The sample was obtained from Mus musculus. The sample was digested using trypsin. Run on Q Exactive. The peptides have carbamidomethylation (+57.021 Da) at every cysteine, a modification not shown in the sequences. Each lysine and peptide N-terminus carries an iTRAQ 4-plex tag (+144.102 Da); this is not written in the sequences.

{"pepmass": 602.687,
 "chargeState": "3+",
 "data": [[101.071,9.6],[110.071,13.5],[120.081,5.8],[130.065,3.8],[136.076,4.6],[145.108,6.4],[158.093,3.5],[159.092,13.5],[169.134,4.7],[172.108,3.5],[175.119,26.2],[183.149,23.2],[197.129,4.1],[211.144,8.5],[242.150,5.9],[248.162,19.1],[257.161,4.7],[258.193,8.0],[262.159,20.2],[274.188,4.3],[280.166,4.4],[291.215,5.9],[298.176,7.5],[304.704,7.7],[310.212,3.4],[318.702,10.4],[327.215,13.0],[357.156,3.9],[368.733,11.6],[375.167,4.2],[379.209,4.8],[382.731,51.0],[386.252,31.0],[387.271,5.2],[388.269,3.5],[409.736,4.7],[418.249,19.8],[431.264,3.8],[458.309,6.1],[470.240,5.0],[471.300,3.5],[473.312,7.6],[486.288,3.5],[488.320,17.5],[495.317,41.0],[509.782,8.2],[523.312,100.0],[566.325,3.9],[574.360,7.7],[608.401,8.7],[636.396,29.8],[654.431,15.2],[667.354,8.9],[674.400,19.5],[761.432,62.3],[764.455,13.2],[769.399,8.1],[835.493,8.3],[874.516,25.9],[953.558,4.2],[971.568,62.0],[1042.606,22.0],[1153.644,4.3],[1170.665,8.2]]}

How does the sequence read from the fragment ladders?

Charge 3+ and m/z 602.687 put the neutral mass of the precursor at 1805.039 Da.

For the y series, read from the C-terminus and start from water plus a proton (19.018):
y1 175.119: +156.101 = R
y2 274.188: +99.069 = V
y3 387.271: +113.083 = L/I
y4 488.320: +101.049 = T
y5 674.400: +186.080 = W
y6 761.432: +87.032 = S
y7 874.516: +113.084 = L/I
y8 971.568: +97.052 = P
y9 1042.606: +71.038 = A
y10 1170.665: +128.059 = Q
Whole peptide (MH+) minus the last y ion: 635.38 = residues not identified by this step

b ladder from the N-terminus, baseline proton = 1.007:
b1 258.193: +257.186 = L/I with the terminal +144.10
b2 386.252: +128.059 = Q
b3 523.312: +137.060 = H
b4 636.396: +113.084 = L/I
b5 764.455: +128.059 = Q
b6 835.493: +71.038 = A

The sequence assigned to this spectrum is LQHIQAPLSWTLVR, and its computed mass is 1805.043 Da. The mass differences alone cannot distinguish L from I.

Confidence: very high
Annotation: 523.312 -> b3; 761.432 -> y6; 971.568 -> y8; 382.731 -> b5^2+; 495.317 -> a3; 386.252 -> b2; 636.396 -> b4; 175.119 -> y1; 874.516 -> y7; 183.149 -> internal PL-CO; 1042.606 -> y9; 262.159 -> b3^2+; 418.249 -> b6^2+; 674.400 -> y5; 488.320 -> y4; 110.071 -> H immonium; 159.092 -> W immonium; 764.455 -> b5; 318.702 -> b4^2+; 101.071 -> Q immonium; 608.401 -> a4; 211.144 -> internal PL; 835.493 -> b6; 1170.665 -> y10; 258.193 -> b1; 298.176 -> internal PLS; 145.108 -> tag ion; 242.150 -> internal IQ; 387.271 -> y3; 379.209 -> internal QHI; 409.736 -> b6-NH3^2+; 257.161 -> y2-NH3; 280.166 -> internal PLS-H2O; 1153.644 -> y10-NH3; 274.188 -> y2; 375.167 -> internal SWT; 953.558 -> y8-H2O; 357.156 -> internal SWT-H2O; 486.288 -> y8^2+; 158.093 -> y1-NH3